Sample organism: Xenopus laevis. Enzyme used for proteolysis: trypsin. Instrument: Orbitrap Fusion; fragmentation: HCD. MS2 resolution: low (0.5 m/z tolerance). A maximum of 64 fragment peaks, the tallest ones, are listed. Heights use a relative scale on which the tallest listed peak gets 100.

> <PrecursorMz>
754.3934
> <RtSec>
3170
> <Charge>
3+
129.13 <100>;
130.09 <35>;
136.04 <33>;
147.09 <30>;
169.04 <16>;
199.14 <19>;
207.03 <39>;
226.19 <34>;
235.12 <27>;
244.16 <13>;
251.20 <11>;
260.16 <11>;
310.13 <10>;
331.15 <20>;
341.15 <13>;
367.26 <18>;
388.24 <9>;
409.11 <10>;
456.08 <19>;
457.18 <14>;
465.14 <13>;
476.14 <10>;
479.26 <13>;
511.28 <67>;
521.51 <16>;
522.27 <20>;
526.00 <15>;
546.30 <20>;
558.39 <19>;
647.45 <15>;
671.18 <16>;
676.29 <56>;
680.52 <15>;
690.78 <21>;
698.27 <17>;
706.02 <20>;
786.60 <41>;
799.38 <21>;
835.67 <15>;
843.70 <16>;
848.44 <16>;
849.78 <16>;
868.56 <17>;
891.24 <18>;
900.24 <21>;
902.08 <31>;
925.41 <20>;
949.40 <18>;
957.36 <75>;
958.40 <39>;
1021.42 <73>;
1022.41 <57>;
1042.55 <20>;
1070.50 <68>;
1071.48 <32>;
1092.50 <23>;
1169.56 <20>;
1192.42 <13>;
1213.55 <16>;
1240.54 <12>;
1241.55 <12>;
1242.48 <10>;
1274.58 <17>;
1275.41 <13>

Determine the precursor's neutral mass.
By the relation M = (m/z − 1.00728) × 3, M is 2260.158 Da.

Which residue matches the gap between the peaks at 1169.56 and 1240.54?
A gap of 70.98 fits alanine (A), residue mass 71.04.

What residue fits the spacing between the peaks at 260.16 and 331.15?
gap=70.99; residue=alanine (A); residue mass=71.04

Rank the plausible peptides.
IISREVSDGIVAPGYEDEALK
Confidence: confident

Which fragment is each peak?
y1-18	129.13
imm(Y)	136.04
y1	147.09
a2	199.14
y2	260.16
y3	331.15
b9^2+	479.26
y9^2+	511.28
b6	698.27
b8	900.24
b9	957.36
b9 isotope	958.40
y9	1021.42
y9 isotope	1022.41
b10	1070.50
b10 isotope	1071.48
y10	1092.50
b11	1169.56
b12	1240.54